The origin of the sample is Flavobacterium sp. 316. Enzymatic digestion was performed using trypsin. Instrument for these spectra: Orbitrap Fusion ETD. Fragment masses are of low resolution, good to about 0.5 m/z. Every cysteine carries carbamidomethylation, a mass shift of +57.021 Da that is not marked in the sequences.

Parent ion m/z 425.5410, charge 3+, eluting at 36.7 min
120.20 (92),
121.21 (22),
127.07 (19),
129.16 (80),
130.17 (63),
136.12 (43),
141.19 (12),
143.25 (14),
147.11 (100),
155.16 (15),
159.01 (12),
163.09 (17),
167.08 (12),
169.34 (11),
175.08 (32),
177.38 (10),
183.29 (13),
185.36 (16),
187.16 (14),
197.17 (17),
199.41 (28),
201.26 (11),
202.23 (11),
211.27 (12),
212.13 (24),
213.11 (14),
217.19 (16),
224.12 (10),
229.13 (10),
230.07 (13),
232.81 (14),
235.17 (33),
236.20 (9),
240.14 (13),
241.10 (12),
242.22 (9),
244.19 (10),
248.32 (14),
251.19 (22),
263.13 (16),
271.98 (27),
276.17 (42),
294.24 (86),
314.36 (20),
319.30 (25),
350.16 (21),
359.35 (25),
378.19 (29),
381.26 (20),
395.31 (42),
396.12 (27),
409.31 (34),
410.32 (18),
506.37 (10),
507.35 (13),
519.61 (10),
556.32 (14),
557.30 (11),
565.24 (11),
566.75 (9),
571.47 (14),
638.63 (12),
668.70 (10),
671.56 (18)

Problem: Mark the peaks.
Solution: 120.20 F immonium; 129.16 y(1)-H2O; 147.11 y(1); 276.17 b(2); 294.24 y(2); 409.31 y(3); 556.32 y(4)

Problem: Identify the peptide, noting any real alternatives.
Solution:
- M[Oxidation]KTLNDFDFK (confident, 98%)

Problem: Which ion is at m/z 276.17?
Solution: m/z 276.17 represents b(2), namely the first 2 residues (MK), charge 1+.

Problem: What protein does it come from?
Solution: Phosphoglycerate kinase (pgk, A0AAC9CYZ8, Flavobacterium anhuiense), residues 1 to 10.